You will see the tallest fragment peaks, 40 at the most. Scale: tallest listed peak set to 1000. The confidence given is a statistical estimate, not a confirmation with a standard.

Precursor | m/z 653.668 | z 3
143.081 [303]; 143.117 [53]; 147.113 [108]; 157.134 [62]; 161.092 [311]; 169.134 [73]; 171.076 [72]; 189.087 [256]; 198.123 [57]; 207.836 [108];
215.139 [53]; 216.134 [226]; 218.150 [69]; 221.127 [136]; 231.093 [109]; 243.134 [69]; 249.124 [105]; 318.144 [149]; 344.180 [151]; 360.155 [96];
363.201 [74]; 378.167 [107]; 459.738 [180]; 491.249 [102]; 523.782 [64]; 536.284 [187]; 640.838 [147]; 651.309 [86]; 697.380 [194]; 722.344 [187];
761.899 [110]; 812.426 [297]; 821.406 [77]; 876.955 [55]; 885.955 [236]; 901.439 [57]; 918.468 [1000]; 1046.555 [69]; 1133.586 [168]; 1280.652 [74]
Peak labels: y1 at 147.113 | y2 at 218.150 | y5 at 536.284 | y14++ at 761.899 | y15++ at 812.426 | y16++ at 885.955 | b2 at 189.087 | y16-H2O++ at 876.955 | b2-H2O at 171.076 | b3-H2O at 318.144 | a2 at 161.092 | internal FSK at 363.201
Peptide call: STFTDLFSKPVAENGFAK, probability 90%
PTMs: none
Elemental formula: C90H135N21O28
Explained intensity: 32%
Backbone bonds with an ion: 6 of 17
Observed mass: 1957.982 Da
Residues the ladder does not order: S1-T2, D5-E13, N14-F16

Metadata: The origin of the sample is Burkholderia sp. H5.7(2011). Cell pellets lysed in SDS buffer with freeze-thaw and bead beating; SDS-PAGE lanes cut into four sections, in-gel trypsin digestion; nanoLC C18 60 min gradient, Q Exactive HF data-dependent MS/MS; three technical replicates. Experimental condition: strain: SRS-46; genome: SAMN08567954; material: cells; treatment: uranyl nitrate; dose: 1000 µM uranium; time: 1 day; medium: 4 M medium with 0.04% yeast extract. Digestion was done with trypsin.